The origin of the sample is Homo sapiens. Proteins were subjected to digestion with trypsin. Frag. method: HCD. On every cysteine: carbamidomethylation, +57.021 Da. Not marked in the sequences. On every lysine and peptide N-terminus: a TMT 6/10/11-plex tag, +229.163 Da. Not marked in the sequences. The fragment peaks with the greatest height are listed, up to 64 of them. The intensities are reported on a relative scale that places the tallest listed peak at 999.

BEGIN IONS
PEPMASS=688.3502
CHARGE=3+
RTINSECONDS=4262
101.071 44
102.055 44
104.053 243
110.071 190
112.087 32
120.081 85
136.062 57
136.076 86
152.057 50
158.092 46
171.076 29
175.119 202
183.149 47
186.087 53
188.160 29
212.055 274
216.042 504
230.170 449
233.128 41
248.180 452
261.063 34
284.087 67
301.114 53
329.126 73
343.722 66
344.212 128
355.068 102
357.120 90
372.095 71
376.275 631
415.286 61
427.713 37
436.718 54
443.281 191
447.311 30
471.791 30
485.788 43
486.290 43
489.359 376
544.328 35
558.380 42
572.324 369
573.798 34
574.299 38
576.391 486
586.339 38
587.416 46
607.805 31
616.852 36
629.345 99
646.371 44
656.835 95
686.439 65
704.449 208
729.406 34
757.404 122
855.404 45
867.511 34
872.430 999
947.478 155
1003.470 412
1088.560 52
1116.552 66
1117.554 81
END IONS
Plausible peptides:
1) NVEGQDMLY[Phospho]QSLK, 99%
PTMs: phosphorylation on Y9
Molecular formula: C81[13C]8H146N19[15N]2O30PS
Calculated monoisotopic mass: 2062.0212 Da
Residues the ladder does not order: none
Explained peaks: 872.430 b6; 376.275 y1; 216.042 imm. Y(ph); 576.391 y3; 230.170 tag ion; 1003.470 b7; 489.359 y2; 572.324 b3; 104.053 imm. M; 704.449 y4; 443.281 b2; 947.478 y5; 344.212 b1; 757.404 b5; 629.345 b4; 357.120 int(LY[Phospho]); 136.076 imm. Y; 1117.554 b8 13C; 329.126 int(LY[Phospho]-CO); 372.095 int(Y[Phospho]Q); 343.722 y4-H2O++; 1116.552 b8; 686.439 y4-H2O; 415.286 a2; 301.114 int(GQD); 186.087 int(GQ); 1088.560 a8; 158.092 int(GQ-CO); 855.404 b6-NH3; 101.071 imm. Q; 102.055 imm. E; 558.380 y3-H2O; 544.328 a3; 729.406 a5